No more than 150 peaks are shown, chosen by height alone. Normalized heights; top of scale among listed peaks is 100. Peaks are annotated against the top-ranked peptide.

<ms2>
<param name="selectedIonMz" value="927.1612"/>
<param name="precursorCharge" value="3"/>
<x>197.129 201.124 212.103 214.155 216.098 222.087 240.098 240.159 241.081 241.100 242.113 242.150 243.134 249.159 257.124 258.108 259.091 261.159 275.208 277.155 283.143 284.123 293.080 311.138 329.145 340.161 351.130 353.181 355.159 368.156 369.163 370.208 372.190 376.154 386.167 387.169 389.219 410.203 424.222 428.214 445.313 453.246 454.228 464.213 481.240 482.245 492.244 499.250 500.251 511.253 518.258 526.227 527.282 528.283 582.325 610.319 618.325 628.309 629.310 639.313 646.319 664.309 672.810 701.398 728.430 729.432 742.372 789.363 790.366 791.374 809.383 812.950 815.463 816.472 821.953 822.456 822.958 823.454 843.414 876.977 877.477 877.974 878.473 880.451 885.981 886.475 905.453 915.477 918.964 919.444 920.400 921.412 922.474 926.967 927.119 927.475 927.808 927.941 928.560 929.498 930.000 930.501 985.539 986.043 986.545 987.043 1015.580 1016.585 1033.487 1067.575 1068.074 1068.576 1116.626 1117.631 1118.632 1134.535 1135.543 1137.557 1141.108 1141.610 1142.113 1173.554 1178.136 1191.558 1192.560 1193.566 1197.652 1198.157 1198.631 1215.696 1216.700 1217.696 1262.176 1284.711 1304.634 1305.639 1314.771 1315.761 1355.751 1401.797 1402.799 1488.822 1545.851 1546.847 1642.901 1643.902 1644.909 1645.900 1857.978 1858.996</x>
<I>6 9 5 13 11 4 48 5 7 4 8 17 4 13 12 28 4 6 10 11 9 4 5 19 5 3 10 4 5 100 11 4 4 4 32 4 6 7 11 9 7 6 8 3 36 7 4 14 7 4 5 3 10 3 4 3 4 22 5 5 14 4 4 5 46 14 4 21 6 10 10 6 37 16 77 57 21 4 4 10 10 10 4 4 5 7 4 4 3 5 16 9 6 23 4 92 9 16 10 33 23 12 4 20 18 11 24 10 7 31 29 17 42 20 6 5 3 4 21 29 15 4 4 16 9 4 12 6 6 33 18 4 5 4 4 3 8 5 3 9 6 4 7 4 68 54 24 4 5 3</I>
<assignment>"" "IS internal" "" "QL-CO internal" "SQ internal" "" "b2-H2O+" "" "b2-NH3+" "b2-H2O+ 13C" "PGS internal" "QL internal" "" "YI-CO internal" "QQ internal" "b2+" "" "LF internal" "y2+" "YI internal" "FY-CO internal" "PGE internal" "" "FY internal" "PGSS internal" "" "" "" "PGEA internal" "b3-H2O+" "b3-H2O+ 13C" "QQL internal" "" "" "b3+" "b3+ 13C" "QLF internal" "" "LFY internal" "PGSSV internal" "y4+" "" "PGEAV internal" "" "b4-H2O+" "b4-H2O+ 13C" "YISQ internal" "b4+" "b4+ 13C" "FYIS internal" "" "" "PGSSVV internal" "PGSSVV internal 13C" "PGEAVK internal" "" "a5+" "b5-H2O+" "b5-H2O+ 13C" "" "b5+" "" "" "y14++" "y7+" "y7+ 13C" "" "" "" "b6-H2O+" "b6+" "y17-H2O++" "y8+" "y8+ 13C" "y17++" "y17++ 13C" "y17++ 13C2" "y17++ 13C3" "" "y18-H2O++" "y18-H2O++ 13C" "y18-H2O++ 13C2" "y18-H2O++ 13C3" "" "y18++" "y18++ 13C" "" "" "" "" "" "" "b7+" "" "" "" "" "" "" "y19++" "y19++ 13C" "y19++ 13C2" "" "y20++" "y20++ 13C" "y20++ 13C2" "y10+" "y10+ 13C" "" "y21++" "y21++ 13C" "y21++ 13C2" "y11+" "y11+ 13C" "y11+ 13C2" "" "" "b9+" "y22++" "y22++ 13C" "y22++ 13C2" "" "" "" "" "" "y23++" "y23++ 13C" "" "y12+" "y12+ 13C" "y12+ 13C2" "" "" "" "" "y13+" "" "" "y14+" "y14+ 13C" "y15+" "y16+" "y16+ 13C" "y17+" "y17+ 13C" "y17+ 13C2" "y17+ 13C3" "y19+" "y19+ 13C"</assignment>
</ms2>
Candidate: EQQLFYISQPGSSVVTSLSPGEAVKK
Reliability: fairly confident, 90%
Elemental formula: C124H199N31O41; Matched intensity: 79%; Backbone bonds with an ion: 19 of 25; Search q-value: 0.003; Protein's organism: Homo sapiens

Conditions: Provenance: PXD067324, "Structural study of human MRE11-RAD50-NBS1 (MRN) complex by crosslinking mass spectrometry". The analysed material came from Homo sapiens. Sample conditions: material: purified recombinant MRN complex with ATM and DNA; strain: Expi293F (expression host); treatment: BS3 crosslinking with 80 bp dsDNA, ATP and ATM; extract: in-gel trypsin digest. The peptides result from digestion with trypsin. MS/MS acquired on Orbitrap Exploris 480. Fragment m/z values are singly charged equivalents where a charge could be assigned, and as recorded otherwise.